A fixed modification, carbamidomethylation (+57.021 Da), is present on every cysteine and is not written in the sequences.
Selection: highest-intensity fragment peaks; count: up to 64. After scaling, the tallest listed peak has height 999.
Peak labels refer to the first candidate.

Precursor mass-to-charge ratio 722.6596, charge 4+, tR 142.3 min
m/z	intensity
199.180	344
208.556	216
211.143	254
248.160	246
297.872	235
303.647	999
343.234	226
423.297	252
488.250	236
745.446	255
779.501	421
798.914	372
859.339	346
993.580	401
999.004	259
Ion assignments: [(248.16, "y(2) +TK"), (993.58, "y(8)"), (798.91, "y(14)++"), (779.50, "b(7)"), (211.14, "b(2)-NH3"), (423.30, "int VPII")]
Potential peptides:
* KVPIIVELTGQINSSLSDIRYELATK, tentative, 60%
Neutral mass: 2886.609 Da

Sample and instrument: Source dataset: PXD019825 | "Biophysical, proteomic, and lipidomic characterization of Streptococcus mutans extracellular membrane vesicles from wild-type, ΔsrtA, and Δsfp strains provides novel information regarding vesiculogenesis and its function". Sample origin: Streptococcus mutans serotype C. Streptococcus mutans wild type and deletion mutants of sortase A and the 4'-phosphopantetheinyl transferase Sfp were compared. These runs are the proteomes of cytoplasmic membrane preparations from each strain. The design tests how the gene deletions change the membrane proteome. Sample conditions: material: cytoplasmic membrane; medium: Terleckyj defined medium; genotype: sfp deletion. The enzyme used for digestion was trypsin. Measurements were performed with Q Exactive HF as the instrument.